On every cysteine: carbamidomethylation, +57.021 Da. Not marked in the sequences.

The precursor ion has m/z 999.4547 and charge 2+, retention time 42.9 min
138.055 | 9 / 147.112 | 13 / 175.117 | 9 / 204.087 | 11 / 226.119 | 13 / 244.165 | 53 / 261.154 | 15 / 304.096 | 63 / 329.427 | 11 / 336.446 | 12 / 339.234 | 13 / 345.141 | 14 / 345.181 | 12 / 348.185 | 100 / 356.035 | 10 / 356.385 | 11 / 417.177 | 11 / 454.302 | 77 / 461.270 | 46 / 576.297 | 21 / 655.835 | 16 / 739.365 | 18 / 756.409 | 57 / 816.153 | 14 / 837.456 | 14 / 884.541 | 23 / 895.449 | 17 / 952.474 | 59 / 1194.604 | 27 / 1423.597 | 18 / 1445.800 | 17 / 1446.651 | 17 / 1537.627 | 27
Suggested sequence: GTDGENTENKGGVYDISNK
Estimated confidence: 99%
Other candidates: n/a
Modifications: none
Explained intensity: 42%
Precursor neutral mass: 1996.895 Da
Marked peaks: 147.112: y1 | 261.154: y2 | 345.141: ENT internal | 348.185: y3 | 461.270: y4 | 576.297: y5 | 739.365: y6 | 895.449: y8 | 952.474: y9 | 1194.604: y11 | 1537.627: b15

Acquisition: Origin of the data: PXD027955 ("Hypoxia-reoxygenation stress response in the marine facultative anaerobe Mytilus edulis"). The sample analysed here came from Mytilus edulis. Recorded for this sample: material: digestive gland mitochondria; extract: phosphoprotein enrichment; treatment: hypoxia-reoxygenation (10 min anoxia, 15 min reoxygenation). Protease: trypsin. Acquisition was done on Q Exactive.